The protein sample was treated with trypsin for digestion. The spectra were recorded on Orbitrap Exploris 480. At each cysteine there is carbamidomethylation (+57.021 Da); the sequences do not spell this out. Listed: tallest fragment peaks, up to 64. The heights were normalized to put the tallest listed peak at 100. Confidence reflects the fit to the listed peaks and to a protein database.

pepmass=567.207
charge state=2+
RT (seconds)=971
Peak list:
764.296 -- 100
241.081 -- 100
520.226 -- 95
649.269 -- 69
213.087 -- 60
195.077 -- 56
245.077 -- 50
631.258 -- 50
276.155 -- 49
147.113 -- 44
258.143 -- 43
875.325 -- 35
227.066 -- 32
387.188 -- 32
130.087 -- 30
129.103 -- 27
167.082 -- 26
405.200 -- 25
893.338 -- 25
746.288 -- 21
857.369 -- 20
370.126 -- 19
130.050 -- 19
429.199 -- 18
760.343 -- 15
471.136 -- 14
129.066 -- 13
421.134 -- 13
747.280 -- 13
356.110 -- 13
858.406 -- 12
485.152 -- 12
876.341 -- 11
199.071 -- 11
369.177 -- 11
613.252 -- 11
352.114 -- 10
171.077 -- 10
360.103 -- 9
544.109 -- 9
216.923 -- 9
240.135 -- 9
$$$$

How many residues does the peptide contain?
9 residues.

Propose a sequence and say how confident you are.
[Gln->pyro-Glu]-QEEDEDEEK [99%]

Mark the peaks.
129.10 [y_1-H2O], 130.09 [y_1-NH3], 147.11 [y_1], 213.09 [a_2], 227.07 [internal-ED-H2O], 241.08 [b_2], 245.08 [internal-ED], 258.14 [y_2-H2O], 276.16 [y_2], 352.11 [b_3-H2O], 360.10 [internal-DED], 370.13 [b_3], 387.19 [y_3-H2O], 405.20 [y_3], 485.15 [b_4], 520.23 [y_4], 631.26 [y_5-H2O], 649.27 [y_5], 746.29 [y_6-H2O], 764.30 [y_6], 875.33 [y_7-H2O], 893.34 [y_7]

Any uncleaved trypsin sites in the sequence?
None were missed.

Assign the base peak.
m/z: 764.296 | Ion: y_6 | Description: the last 6 residues (DEDEEK), charge 1+